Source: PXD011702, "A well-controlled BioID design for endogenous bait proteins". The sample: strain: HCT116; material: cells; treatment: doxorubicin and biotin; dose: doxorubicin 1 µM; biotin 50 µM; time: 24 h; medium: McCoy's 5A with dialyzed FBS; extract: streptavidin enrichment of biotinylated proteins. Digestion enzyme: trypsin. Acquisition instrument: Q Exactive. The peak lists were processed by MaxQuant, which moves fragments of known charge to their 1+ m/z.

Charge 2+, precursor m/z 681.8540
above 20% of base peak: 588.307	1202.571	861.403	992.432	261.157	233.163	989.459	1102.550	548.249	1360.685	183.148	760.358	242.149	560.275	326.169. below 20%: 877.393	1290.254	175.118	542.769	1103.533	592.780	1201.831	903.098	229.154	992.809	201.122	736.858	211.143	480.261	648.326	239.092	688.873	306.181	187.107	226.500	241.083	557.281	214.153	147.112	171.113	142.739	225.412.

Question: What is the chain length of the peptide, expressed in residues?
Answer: Length: 13 residues.

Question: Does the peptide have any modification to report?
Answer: None to report.

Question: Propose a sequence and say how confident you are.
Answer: FIIQTGDPTGTGR, 99%

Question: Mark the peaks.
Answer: 175.118: y1, 214.153: IQ-CO internal, 233.163: a2, 242.149: IQ internal, 261.157: b2, 542.769: y11-H2O++, 588.307: y6, 760.358: y8, 861.403: y9, 989.459: y10, 1102.550: y11

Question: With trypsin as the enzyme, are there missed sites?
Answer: The peptide contains none.

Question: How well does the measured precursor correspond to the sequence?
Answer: Using the theoretical m/z of 681.8542, one obtains an error of -0.4 ppm.